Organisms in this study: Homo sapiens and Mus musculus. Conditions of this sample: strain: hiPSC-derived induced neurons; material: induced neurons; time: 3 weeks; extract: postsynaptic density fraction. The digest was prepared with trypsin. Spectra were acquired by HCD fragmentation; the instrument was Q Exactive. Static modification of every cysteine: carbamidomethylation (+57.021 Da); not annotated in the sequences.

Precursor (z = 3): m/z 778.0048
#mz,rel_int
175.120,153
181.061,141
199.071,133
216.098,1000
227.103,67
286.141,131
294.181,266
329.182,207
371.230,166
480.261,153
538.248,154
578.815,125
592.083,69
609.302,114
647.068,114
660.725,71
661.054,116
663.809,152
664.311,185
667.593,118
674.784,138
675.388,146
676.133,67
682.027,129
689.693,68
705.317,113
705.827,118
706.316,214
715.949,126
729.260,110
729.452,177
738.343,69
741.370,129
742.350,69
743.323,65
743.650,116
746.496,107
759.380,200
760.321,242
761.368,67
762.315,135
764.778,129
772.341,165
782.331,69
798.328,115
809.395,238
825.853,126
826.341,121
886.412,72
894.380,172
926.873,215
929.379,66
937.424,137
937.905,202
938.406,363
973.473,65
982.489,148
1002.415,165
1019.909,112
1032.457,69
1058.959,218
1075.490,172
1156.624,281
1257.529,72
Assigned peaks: 199.071 [b2-NH3]; 216.098 [b2]; 294.181 [y2]; 329.182 [b3]; 480.261 [y3]; 538.248 [y8++]; 609.302 [y4]; 664.311 [b6-H2O]; 738.343 [y5]; 762.315 [b13++]; 772.341 [precursor-NH3+++]; 782.331 [y12++]; 809.395 [y6]; 825.853 [y13++]; 894.380 [y14++]; 926.873 [b16++]; 929.379 [y15-NH3++]; 937.905 [y15++]; 938.406 [y15++ iso1]; 1002.415 [y16++]; 1019.909 [b17++]; 1058.959 [y17++]; 1075.490 [y8]; 1257.529 [b11]
Sequence: SQLESHSDQNMHQ[Deamidated]AEEWFK
ID confidence: fairly confident
Modified residues: deamidation on Q13; Chemical formula: C99H142N28O36S; Monoisotopic mass: 2330.9862 Da; Matched intensity: 49%; Order not shown by the fragments: S1-Q2, D8-M11, H12-Q13, F18-K19